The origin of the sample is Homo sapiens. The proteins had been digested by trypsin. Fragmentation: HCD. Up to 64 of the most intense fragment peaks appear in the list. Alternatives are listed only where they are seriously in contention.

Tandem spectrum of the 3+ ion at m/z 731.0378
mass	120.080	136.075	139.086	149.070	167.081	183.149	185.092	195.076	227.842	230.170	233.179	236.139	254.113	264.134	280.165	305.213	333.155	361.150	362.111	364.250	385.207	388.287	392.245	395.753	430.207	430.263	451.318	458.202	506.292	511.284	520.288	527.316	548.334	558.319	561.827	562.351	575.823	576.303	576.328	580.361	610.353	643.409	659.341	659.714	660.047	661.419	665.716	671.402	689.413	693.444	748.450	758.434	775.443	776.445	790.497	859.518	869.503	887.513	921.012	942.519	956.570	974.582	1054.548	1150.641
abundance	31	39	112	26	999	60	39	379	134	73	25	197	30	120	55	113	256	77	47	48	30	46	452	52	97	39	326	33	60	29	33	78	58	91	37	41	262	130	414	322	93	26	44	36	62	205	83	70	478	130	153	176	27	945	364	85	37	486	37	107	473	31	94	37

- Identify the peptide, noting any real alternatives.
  {"[TMTpro]-SPSLSPS[Phospho]PPS[Phospho]PLEK[TMTpro]": "99%"}

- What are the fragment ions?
  167.081	internal-PS-H2O
185.092	internal-PS
305.213	tag ion
362.111	internal-PS[Phospho]P
364.250	a1
385.207	internal-PSLS
392.245	b1
395.753	y4(2+)
430.263	y5-H3PO4(2+)
451.318	y1
527.316	y7-H3PO4(2+)
548.334	a3
558.319	b3-H2O
562.351	y2-H2O
576.303	y7(2+)
576.328	b3
580.361	y2
659.341	y9-H3PO4(2+)
661.419	a4
671.402	b4-H2O
689.413	b4
693.444	y3
748.450	a5
758.434	b5-H2O
776.445	b5
790.497	y4
859.518	y5-H3PO4
942.519	b7-H3PO4
956.570	y6-H3PO4
1054.548	y6

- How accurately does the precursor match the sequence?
  Calculated m/z 731.0363 implies an error of +2.0 ppm.

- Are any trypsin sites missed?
  It has none.